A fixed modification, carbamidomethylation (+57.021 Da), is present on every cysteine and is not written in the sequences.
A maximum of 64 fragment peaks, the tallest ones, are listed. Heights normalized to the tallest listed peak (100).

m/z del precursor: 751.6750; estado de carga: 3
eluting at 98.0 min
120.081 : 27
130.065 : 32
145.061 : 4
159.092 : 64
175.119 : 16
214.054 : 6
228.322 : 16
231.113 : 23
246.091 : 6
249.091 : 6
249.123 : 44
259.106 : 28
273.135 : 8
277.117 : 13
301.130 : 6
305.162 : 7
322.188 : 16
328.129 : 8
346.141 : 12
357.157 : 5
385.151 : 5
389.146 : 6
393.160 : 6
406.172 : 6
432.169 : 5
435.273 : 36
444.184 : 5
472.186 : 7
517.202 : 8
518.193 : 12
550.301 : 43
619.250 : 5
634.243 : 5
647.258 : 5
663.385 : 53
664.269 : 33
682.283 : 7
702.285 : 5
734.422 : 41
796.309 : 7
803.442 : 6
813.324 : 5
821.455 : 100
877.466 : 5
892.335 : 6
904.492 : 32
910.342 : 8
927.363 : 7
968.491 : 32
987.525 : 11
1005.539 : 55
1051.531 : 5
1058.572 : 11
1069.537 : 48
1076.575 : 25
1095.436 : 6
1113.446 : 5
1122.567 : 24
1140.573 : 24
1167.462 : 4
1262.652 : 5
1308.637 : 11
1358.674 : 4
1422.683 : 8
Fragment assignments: 175.119 (y1), 322.188 (y2), 435.273 (y3), 550.301 (y4), 663.385 (y5), 734.422 (y6), 821.455 (y7), 968.491 (y8), 1069.537 (y9), 1140.573 (y10), 277.117 (b2), 682.283 (b6), 813.324 (b7), 927.363 (b8), 1113.446 (b9), 305.162 (y2-NH3), 803.442 (y7-H2O), 904.492 (y8-CH4SO), 1005.539 (y9-CH4SO), 1051.531 (y9-H2O), 1076.575 (y10-CH4SO), 1122.567 (y10-H2O), 1262.652 (y11-CH4SO), 1308.637 (y11-H2O), 1422.683 (y12-H2O), 259.106 (b2-H2O), 346.141 (b3-H2O), 517.202 (b5-H2O), 518.193 (b5-NH3), 664.269 (b6-H2O), 910.342 (b8-NH3), 1095.436 (b9-H2O), 1167.462 (b10-NH3), 249.123 (a2), 145.061 (SG internal), 246.091 (MN internal), 249.091 (TM(+15.99) internal), 273.135 (NW-CO internal), 301.130 (NW internal), 393.160 (NFM internal), 406.172 (FSGN internal), 432.169 (MNW internal), 120.081 (imm. F), 159.092 (imm. W)
Putative IDs:
1. EFSGNFMNWATM(+15.99)SAIDIFR	high
Modifications: oxidation on M12
Monoisotopic mass: 2252.0031 Da
Cleavages seen: 14 of 18
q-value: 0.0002
Measured neutral mass: 2252.003 Da
Order not shown by the fragments: E1-F2, S3-F6

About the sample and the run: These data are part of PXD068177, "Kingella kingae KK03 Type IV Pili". The sample derives from Kingella kingae PYKK081. Experimental condition: strain: KK03; genotype: wild type; material: purified type IV pili; medium: chocolate agar. The enzyme used for digestion was trypsin. Instrument of acquisition: Orbitrap Exploris 480.